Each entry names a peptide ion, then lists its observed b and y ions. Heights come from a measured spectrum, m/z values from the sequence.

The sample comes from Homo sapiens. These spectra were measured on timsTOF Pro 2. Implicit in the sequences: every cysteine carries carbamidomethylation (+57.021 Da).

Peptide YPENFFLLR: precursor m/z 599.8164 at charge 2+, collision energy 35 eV
261.123,1428 b2
288.203,2610 y2
390.166,1781 b3
401.287,2629 y3
504.209,2878 b4
548.355,3416 y4
651.277,1677 b5
695.424,4163 y5
809.467,8384 y6
938.509,10000 y7
1035.562,4038 y8

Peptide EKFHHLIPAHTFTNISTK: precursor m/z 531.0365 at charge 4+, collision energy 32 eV
248.160,6587 y2
524.775,10000 y9²⁺
542.272,4612 b4
562.320,3174 y5
605.828,5088 b10²⁺
608.820,6826 y11²⁺
663.367,4431 y6
665.362,5449 y12²⁺
679.331,3474 b5
780.410,6108 b13²⁺
790.433,7544 y14²⁺
792.415,2455 b6
810.436,4431 y7
905.499,5571 b7
911.483,5029 y8
1002.552,2156 b8
1048.542,4192 y9
1073.589,4312 b9
1119.579,2935 y10
1210.648,4731 b10
1216.632,4910 y11

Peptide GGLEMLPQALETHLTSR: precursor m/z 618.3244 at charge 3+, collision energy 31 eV
601.301,4597 b6
626.836,10000 y11²⁺
683.378,6772 y12²⁺
813.419,5093 y14²⁺
843.432,3665 y7
956.516,2484 y8